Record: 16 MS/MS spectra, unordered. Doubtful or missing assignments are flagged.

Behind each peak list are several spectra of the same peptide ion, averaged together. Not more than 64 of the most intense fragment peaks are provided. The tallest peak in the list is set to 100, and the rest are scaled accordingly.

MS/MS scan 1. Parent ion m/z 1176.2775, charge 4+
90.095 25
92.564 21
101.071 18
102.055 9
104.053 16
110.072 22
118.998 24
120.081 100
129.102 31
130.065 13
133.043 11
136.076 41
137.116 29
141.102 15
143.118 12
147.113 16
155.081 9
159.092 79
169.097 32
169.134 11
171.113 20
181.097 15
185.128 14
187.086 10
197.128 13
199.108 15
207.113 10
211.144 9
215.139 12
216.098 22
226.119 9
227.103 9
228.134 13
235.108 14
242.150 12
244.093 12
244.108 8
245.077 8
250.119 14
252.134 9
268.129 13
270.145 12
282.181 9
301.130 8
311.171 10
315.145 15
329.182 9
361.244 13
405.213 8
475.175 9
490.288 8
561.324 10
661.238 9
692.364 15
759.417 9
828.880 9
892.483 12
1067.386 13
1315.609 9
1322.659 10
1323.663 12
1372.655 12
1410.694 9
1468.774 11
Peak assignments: [(120.081, "immonium F"), (159.092, "immonium W"), (136.076, "immonium Y"), (169.097, "PA internal"), (129.102, "y1-18"), (110.072, "immonium H"), (216.098, "NT internal"), (171.113, "PT-28 internal"), (101.071, "a2"), (104.053, "immonium M"), (147.113, "y1"), (141.102, "PA-28 internal"), (315.145, "b3"), (199.108, "PT internal"), (181.097, "PT-18 internal"), (692.364, "y6"), (235.108, "SF internal"), (1067.386, "b9"), (361.244, "y3"), (197.128, "TL-18 internal"), (1323.663, "y12 M+1"), (215.139, "TL internal"), (244.093, "NE internal"), (892.483, "y8"), (133.043, "immonium C(cam)"), (1322.659, "y12"), (561.324, "y5"), (207.113, "SF-28 internal"), (102.055, "immonium E"), (1315.609, "y24^2"), (475.175, "b4"), (661.238, "b6"), (227.103, "EP internal"), (301.130, "HY internal"), (490.288, "y4"), (244.108, "GW internal")]
ID: AGWC(+57.02)ADYNEPTSFLN(+0.98)TMLSNSSMNTAHYKSPAFDSIMAETLK, 40%; or AGWC(+57.02)ADYNEPTSFLNTMLSN(+0.98)SSMNTAHYKSPAFDSIMAETLK, 20%; or AGWC(+57.02)ADYNEPTSFLNTMLSNSSMN(+0.98)TAHYKSPAFDSIMAETLK, 20%; or other, 20%
Organism: Escherichia coli

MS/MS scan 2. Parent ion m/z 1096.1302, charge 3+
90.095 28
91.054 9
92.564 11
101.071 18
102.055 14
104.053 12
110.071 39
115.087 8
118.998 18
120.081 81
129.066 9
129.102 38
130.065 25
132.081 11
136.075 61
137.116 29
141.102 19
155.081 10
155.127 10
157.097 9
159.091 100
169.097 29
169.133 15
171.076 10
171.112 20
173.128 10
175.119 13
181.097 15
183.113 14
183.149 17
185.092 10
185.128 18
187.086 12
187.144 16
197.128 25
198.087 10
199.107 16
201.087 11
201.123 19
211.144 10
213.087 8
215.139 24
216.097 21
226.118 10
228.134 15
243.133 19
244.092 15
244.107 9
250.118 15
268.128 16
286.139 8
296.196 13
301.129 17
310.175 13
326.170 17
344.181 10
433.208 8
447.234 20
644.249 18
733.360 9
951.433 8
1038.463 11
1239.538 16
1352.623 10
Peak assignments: [(159.091, "immonium W"), (120.081, "immonium F"), (136.075, "immonium Y"), (110.071, "immonium H"), (129.102, "y1-18"), (447.234, "y3"), (101.071, "a2"), (1239.538, "y11"), (268.128, "PTS-18 internal"), (102.055, "immonium E"), (310.175, "y2"), (104.053, "immonium M"), (1038.463, "y9"), (1352.623, "y12"), (129.066, "b2"), (733.360, "y6"), (951.433, "y8"), (286.139, "PTS internal"), (433.208, "PTSF internal")]
ID: AGW(+15.99)CADYN(+0.98)EPTSFLNTM(+15.99)LSNSSMNTAHYK, 90%
Calculated mass: 3285.3689 Da
Organism: Escherichia coli

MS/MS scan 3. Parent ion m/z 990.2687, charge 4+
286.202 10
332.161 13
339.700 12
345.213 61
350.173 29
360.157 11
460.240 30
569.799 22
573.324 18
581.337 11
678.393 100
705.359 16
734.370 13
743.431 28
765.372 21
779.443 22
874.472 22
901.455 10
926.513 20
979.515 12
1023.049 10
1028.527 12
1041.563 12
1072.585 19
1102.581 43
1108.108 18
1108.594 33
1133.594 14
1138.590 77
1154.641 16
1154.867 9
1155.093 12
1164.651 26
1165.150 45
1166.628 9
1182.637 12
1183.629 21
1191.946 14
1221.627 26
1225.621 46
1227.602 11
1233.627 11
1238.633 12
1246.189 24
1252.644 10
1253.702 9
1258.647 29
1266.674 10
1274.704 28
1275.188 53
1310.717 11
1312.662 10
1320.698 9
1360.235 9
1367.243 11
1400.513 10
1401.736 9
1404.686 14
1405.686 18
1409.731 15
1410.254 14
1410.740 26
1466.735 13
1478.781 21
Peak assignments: [(678.393, "y6"), (1138.590, "y10"), (1275.188, "b25^2"), (1225.621, "y11"), (1165.150, "b23^2"), (1108.594, "b22^2"), (1258.647, "y36^3"), (1410.740, "b28^2"), (569.799, "y10^2"), (779.443, "y7"), (1478.781, "y28^2"), (926.513, "y8"), (705.359, "y13^2"), (1409.731, "y13"), (1191.946, "y34^3"), (1410.254, "y27^2"), (1466.735, "y14"), (1238.633, "b12"), (339.700, "y6^2"), (1367.243, "b27^2"), (360.157, "PDF internal"), (581.337, "y5"), (1312.662, "y12"), (1266.674, "b25-17^2"), (1401.736, "b28-18^2")]
ID: AIVTNDSGLMHVAAALN(+0.98)RPLVALYGPSSPDFTPPLSHK, 50%; or AIVTN(+0.98)DSGLMHVAAALNRPLVALYGPSSPDFTPPLSHK, 40%
Organism: Escherichia coli

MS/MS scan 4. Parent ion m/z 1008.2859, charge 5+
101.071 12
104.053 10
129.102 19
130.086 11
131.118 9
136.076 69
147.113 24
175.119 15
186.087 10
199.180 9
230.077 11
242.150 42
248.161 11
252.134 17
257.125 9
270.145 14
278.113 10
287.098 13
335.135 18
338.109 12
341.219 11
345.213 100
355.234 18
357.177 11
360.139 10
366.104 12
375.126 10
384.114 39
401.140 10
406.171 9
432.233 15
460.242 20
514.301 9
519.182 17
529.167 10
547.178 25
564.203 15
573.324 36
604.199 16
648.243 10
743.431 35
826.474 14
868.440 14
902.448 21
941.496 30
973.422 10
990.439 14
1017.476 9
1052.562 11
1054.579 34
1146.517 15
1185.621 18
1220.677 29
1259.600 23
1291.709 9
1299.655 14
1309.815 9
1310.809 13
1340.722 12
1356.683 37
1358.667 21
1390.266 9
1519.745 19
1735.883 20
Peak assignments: [(136.076, "immonium Y"), (1220.677, "y12"), (1735.883, "y17"), (175.119, "y1"), (868.440, "y17^2"), (101.071, "immonium Q"), (104.053, "immonium M"), (1291.709, "y13")]
ID: AAPAASFPVM(+15.99)QQAYAAPM(+15.99)MQQPAQSN(+0.98)AAAPATVPSMEAPAAAEISGHIVR, 20%; or AAPAASFPVM(+15.99)QQAYAAPMM(+15.99)QQPAQSN(+0.98)AAAPATVPSMEAPAAAEISGHIVR, 20%; or AAPAASFPVMQQAYAAPM(+15.99)M(+15.99)QQPAQSN(+0.98)AAAPATVPSMEAPAAAEISGHIVR, 15%; or AGIPLDVMYDVVTNAAGNSWMFENRMRHVVDGDYTPHSAVDIFVK, 15%; or other, 30%

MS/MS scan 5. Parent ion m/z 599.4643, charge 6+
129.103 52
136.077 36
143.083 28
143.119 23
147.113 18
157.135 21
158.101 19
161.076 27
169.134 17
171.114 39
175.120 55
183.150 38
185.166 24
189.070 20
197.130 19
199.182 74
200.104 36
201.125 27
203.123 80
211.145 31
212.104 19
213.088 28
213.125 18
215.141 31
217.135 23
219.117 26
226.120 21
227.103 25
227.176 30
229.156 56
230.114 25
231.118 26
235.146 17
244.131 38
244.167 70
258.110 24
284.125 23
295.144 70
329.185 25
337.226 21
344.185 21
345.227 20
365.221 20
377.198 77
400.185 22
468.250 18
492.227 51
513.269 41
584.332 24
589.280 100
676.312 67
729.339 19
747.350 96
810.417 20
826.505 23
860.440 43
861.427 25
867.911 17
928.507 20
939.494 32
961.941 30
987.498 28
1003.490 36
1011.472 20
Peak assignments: [(589.280, "y5"), (747.350, "y7"), (377.198, "y3"), (295.144, "y5^2"), (676.312, "y6"), (175.120, "y1"), (492.227, "y4"), (860.440, "y8"), (513.269, "b6"), (200.104, "b3"), (143.083, "b2"), (258.110, "GAE internal"), (284.125, "PDA internal"), (400.185, "b5"), (729.339, "y7-18")]
ID: AAGAELVGMEDLADQIKKGEMNFDVVIASPDAMR, 90%
Calculated mass: 3590.7419 Da
Organism: Escherichia coli

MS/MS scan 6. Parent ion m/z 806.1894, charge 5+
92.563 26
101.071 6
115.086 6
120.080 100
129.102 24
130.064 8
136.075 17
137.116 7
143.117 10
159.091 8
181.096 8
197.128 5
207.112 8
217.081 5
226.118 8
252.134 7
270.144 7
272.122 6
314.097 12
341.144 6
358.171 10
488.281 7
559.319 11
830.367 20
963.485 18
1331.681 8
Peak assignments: [(120.080, "immonium F"), (129.102, "y1-18"), (830.367, "b15^2"), (963.485, "y9"), (559.319, "y5"), (358.171, "y3-17"), (226.118, "QP internal"), (159.091, "immonium W"), (1331.681, "y13"), (488.281, "y4"), (252.134, "PTA-18 internal"), (270.144, "PTA internal"), (115.086, "a2"), (101.071, "immonium Q"), (272.122, "AEA internal"), (217.081, "ES internal"), (197.128, "PV internal")]
ID: AADNKKPVNSWTCEDFLAVDESFQPTAVGFAEALNNK, 60%; or other, 40%

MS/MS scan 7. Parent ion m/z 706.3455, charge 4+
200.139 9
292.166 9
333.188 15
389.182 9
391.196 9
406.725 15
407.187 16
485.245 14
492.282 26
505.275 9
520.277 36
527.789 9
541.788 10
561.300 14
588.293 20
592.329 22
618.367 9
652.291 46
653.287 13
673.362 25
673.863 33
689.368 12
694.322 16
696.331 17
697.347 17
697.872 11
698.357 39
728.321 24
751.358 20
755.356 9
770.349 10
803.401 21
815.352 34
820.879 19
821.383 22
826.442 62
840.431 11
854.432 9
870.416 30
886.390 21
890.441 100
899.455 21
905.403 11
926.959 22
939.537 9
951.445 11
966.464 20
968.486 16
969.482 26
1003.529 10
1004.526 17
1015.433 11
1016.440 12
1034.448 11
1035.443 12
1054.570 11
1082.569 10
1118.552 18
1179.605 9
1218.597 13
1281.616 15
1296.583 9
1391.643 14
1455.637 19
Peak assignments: [(652.291, "y5"), (815.352, "y6"), (870.416, "y15^2"), (728.321, "y12^2"), (821.383, "y14^2 M+1"), (926.959, "y16^2"), (886.390, "y7"), (588.293, "y5-64"), (751.358, "y6-64"), (1455.637, "y12"), (820.879, "y14^2"), (696.331, "y12-64^2"), (1391.643, "y12-64"), (653.287, "y5 M+1"), (1016.440, "y8 M+1"), (1015.433, "y8"), (951.445, "y8-64"), (200.139, "b2")]
ID: AKKPDN(+0.98)WEIVGKPQSQEAYGC(+57.02)M(+15.99)LR, 90%
Calculated mass: 2821.3527 Da
Organism: Escherichia coli

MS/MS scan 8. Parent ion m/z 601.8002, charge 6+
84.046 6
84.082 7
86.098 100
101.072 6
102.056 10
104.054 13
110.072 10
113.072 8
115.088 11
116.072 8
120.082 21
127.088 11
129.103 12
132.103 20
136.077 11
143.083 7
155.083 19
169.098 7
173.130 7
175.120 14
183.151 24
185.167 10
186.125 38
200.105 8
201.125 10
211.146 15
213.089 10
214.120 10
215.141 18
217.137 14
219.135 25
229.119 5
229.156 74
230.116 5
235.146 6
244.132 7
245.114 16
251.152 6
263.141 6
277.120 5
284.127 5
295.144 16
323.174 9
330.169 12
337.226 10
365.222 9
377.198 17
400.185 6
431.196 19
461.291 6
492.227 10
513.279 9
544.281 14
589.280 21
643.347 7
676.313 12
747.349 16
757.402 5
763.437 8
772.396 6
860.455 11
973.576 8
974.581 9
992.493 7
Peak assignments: [(86.098, "immonium L/I"), (120.082, "immonium F"), (589.280, "y5"), (377.198, "y3"), (747.349, "y7"), (295.144, "y5^2"), (175.120, "y1"), (104.054, "immonium M"), (676.313, "y6"), (115.088, "a2"), (492.227, "y4"), (102.056, "immonium E"), (200.105, "b3"), (143.083, "b2"), (84.082, "immonium K-17"), (400.185, "b5"), (84.046, "immonium E-18"), (101.072, "immonium Q"), (284.127, "PDA internal")]
ID: AAGAELVGMEDLAEQIKKGEMNFDVVIASPDAMR, 90%
Calculated mass: 3604.7575 Da

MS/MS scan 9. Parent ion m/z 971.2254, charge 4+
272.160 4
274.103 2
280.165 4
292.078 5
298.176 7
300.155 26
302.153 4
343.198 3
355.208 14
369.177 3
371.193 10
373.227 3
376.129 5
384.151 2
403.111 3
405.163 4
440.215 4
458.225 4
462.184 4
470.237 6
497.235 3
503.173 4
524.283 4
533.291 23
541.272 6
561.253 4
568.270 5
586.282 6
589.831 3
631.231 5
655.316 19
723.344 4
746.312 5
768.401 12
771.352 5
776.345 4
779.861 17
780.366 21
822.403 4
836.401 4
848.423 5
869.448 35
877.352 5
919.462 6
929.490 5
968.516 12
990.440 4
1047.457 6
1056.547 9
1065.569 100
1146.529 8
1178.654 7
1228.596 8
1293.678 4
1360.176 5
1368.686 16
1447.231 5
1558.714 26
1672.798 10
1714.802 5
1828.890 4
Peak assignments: [(1065.569, "y10"), (869.448, "y8"), (300.155, "b3"), (533.291, "y10^2"), (655.316, "y6"), (1368.686, "y25^2"), (355.208, "y3"), (968.516, "y9"), (768.401, "y7"), (371.193, "b4"), (1146.529, "b11"), (1178.654, "y11"), (298.176, "PVT internal"), (586.282, "b6"), (1047.457, "b10"), (541.272, "y5"), (470.237, "y4"), (746.312, "b7"), (292.078, "C(+57.02)M internal"), (1360.176, "y25-17^2"), (376.129, "SQC(+57.02) internal"), (568.270, "b6-18"), (877.352, "b8"), (405.163, "C(+57.02)ML internal"), (458.225, "b5"), (990.440, "b9"), (280.165, "PVT-18 internal"), (462.184, "C(+57.02)MLG internal"), (272.160, "a3"), (302.153, "MLG internal"), (524.283, "y10-18^2"), (1293.678, "y12"), (440.215, "b5-18"), (589.831, "y11^2"), (343.198, "a4"), (274.103, "GDT internal")]
ID: ADLASQC(+57.02)MLGVPSYDRPLVQGDTNDLPVTINADHAK, 99%
Calculated mass: 3880.8724 Da
Organism: Escherichia coli

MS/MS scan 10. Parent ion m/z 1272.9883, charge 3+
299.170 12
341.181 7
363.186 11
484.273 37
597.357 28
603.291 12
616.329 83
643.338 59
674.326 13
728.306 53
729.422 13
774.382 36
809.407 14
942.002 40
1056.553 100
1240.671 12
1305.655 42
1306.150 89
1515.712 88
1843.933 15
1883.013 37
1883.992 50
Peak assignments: [(1056.553, "y10"), (616.329, "y6"), (484.273, "b5"), (597.357, "b6"), (1843.933, "y17"), (1240.671, "y12"), (363.186, "y3")]
ID: AIIDAILN(+0.98)GSLDNAETFTLPMFN(+0.98)LAIPTELPGVDTK, 45%; or AIIDAILNGSLDN(+0.98)AETFTLPMFN(+0.98)LAIPTELPGVDTK, 10%; or other, 45%

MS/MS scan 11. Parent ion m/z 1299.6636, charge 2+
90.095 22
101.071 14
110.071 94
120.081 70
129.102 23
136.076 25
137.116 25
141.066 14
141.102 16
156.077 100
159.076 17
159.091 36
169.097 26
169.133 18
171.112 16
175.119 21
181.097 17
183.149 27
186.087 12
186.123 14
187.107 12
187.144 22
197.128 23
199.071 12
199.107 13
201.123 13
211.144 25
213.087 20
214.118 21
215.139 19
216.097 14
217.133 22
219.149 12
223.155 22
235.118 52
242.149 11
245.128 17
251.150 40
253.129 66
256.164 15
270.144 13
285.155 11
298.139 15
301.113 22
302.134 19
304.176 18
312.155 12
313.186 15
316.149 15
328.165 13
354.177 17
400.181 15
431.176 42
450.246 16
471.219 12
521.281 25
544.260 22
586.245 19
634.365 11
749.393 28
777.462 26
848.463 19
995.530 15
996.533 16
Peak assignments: [(120.081, "immonium F"), (777.462, "y7"), (175.119, "y1"), (328.165, "b4")]
ID: AANAN(+0.98)VVFFDGITAGEKDFSALIAR, 50%; or AAN(+0.98)ANVVFFDGITAGEKDFSALIAR, 5%; or other, 45%

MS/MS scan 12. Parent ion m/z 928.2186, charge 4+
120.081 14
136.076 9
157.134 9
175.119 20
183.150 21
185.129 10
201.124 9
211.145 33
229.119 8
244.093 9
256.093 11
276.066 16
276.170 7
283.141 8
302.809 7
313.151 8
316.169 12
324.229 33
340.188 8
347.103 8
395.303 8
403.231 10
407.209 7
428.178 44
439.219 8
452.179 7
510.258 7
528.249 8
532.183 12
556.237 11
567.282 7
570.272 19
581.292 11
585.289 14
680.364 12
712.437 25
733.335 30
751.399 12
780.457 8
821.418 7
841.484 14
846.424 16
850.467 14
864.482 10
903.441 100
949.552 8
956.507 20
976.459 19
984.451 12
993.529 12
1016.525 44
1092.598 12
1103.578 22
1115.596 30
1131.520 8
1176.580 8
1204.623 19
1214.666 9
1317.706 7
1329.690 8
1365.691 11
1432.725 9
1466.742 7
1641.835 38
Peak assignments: [(903.441, "y7"), (1016.525, "y8"), (428.178, "PSQD internal"), (1641.835, "y14"), (324.229, "PII internal"), (733.335, "y5"), (1115.596, "y9"), (175.119, "y1"), (570.272, "y4"), (846.424, "y6"), (316.169, "b3"), (185.129, "b2"), (1214.666, "y10"), (136.076, "immonium Y"), (244.093, "AN(+0.98)G internal"), (157.134, "a2"), (313.151, "PSQ internal"), (1329.690, "y11"), (340.188, "EPI internal"), (276.170, "y2"), (407.209, "y3"), (821.418, "y14^2")]
ID: ALMMSTN(+0.98)NILSPAN(+0.98)GEPIIVPSQDVVLGLYYMTR, 45%; or ALMMSTNN(+0.98)ILSPAN(+0.98)GEPIIVPSQDVVLGLYYMTR, 35%; or ALMMSTN(+0.98)N(+0.98)ILSPANGEPIIVPSQDVVLGLYYMTR, 10%
Organism: Escherichia coli

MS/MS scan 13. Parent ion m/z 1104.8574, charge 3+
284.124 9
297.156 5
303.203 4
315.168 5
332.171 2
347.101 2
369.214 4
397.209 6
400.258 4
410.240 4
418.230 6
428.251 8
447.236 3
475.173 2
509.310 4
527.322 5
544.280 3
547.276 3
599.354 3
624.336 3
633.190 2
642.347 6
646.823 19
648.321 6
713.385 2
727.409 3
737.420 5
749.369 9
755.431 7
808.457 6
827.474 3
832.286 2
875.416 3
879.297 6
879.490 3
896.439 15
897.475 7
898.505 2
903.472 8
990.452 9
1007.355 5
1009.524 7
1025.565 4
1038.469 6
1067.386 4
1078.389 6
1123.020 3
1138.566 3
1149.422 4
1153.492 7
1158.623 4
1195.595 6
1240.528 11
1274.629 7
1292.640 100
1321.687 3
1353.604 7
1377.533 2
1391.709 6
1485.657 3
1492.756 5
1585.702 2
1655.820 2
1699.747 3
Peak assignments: [(1292.640, "y12"), (646.823, "y12^2"), (896.439, "y8"), (284.124, "PGE internal"), (749.369, "y7"), (428.251, "b5"), (1274.629, "y12-18"), (1009.524, "y9"), (755.431, "b8"), (648.321, "y6"), (397.209, "PGEI internal"), (418.230, "y4"), (808.457, "b9-18"), (1195.595, "y11"), (642.347, "b7"), (1391.709, "y13"), (1492.756, "y14"), (297.156, "b4-18"), (527.322, "b6"), (315.168, "b4"), (737.420, "b8-18"), (303.203, "y3"), (1025.565, "b11"), (400.258, "a5"), (410.240, "b5-18"), (509.310, "b6-18"), (624.336, "b7-18"), (544.280, "PGEIF internal"), (547.276, "y5"), (879.490, "b10-18"), (1138.566, "y10"), (1655.820, "y15")]
ID: AGSVIVDLAAQN(+0.98)GGNC(+57.02)EYTVPGEIFTTEN(+0.98)GVK, 80%; or AGSVIVDLAAQNGGN(+0.98)C(+57.02)EYTVPGEIFTTEN(+0.98)GVK, 20%
Organism: Escherichia coli

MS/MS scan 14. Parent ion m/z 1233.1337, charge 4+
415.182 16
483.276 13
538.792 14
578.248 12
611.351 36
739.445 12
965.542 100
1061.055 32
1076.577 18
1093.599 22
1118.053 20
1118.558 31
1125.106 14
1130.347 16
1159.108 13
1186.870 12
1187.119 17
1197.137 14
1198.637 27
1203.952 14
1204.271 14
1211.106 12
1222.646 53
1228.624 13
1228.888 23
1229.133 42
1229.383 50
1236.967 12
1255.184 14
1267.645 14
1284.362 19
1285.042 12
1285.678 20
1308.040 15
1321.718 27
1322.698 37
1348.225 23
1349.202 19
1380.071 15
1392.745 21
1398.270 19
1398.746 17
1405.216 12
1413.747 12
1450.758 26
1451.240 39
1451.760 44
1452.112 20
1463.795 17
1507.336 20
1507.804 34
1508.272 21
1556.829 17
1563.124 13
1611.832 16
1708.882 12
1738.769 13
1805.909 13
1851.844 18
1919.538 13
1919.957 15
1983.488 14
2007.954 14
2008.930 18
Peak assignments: [(965.542, "y9"), (1222.646, "y11"), (1229.383, "prec-17^4 M+2"), (1229.133, "prec-17^4 M+1"), (611.351, "y6"), (1061.055, "y21^2"), (1118.558, "b21^2 M+1"), (1321.718, "y12"), (1198.637, "y23^2"), (1228.888, "prec-17^4"), (1348.225, "y25^2"), (1093.599, "y10"), (1392.745, "y13"), (1118.053, "b21^2"), (1851.844, "b17"), (1076.577, "y10-17"), (2008.930, "b19 M+1"), (1463.795, "y14"), (415.182, "b4"), (2007.954, "b19"), (1125.106, "y22^2"), (1255.184, "y24^2"), (538.792, "y10-17^2"), (1267.645, "b23^2"), (483.276, "y9^2"), (1228.624, "prec-18^4"), (1738.769, "b16"), (1211.106, "b22^2"), (578.248, "b5"), (739.445, "y7"), (1405.216, "b25^2"), (1708.882, "y17")]
ID: ADIDYNTSEAHTTYGVIGVKVWIFKGEILGGMAAVEQPEKPAAQPK, 90%
Calculated mass: 4928.5059 Da
Organism: Escherichia coli

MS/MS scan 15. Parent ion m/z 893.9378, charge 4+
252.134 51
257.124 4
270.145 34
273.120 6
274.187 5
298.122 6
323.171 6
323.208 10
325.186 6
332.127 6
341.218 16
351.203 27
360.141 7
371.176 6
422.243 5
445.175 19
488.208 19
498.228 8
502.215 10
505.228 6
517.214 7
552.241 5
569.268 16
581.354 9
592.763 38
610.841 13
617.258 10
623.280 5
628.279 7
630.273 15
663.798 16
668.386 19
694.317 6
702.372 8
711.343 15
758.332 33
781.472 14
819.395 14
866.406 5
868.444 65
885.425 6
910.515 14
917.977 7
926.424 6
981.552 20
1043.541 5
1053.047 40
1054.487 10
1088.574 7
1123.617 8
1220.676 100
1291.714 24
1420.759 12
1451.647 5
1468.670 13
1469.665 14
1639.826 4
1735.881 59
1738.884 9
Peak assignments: [(1220.676, "y12"), (868.444, "y17^2"), (1735.881, "y17"), (252.134, "PAT-18 internal"), (270.145, "PAT internal"), (758.332, "b7"), (1291.714, "y13"), (981.552, "y9"), (668.386, "y6"), (445.175, "PSME internal"), (630.273, "b6"), (910.515, "y8"), (1469.665, "b15"), (781.472, "y7"), (610.841, "y12^2"), (1420.759, "y14"), (502.215, "b5"), (1054.487, "b10"), (581.354, "y5"), (1123.617, "y11"), (702.372, "y14-17^2"), (360.141, "PMM internal"), (917.977, "y18^2"), (926.424, "b9"), (371.176, "b4"), (332.127, "MEA internal"), (1043.541, "y21-18^2"), (1451.647, "b15-18"), (274.187, "y2"), (257.124, "QQ internal")]
ID: AAPMMQQPAQSN(+0.98)AAAPATVPSMEAPAAAEISGHIVR, 99%
Calculated mass: 3571.7222 Da
Organism: Escherichia coli

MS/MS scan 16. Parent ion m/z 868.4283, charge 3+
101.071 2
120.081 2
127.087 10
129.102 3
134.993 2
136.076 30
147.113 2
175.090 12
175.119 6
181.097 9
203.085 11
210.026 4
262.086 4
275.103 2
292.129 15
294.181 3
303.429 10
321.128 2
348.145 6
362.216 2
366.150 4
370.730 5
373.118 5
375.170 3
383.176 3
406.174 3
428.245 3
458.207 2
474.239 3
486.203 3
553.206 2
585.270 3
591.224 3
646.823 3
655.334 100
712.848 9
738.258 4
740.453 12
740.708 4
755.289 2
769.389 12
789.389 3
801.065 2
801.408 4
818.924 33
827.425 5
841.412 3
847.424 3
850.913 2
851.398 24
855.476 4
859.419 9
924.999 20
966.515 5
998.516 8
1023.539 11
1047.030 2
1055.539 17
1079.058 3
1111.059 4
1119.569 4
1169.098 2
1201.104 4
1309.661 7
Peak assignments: [(655.334, "y11^2"), (818.924, "y14^2"), (136.076, "immonium Y"), (924.999, "y16^2"), (1055.539, "y18^2"), (292.129, "YQ internal"), (769.389, "y13^2"), (740.453, "y6"), (175.090, "a2"), (203.085, "b2"), (1023.539, "y18-64^2"), (712.848, "y12^2"), (998.516, "y17^2"), (1309.661, "y11"), (175.119, "y1"), (966.515, "y17-64^2"), (370.730, "y6^2"), (1201.104, "y20^2"), (801.408, "y20^3 M+1"), (855.476, "y7"), (1119.569, "y19^2"), (262.086, "NM(+15.99) internal"), (738.258, "b6-17"), (1111.059, "y19-17^2"), (366.150, "b3"), (591.224, "b5-17"), (428.245, "y7^2"), (646.823, "y11-17^2"), (406.174, "YQN internal"), (474.239, "NM(+15.99)LV internal"), (375.170, "NM(+15.99)L internal"), (1169.098, "y20-64^2"), (101.071, "immonium Q"), (801.065, "y20^3"), (1047.030, "y18-17^2"), (755.289, "b6"), (362.216, "y6-17^2"), (553.206, "YQNM(+15.99) internal")]
ID: AMYQNM(+15.99)LVVIDPNQDDQPALRR, 99%
Calculated mass: 2602.2632 Da
Organism: Escherichia coli

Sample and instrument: The sample is from Escherichia coli. The spectra were recorded with HCD fragmentation.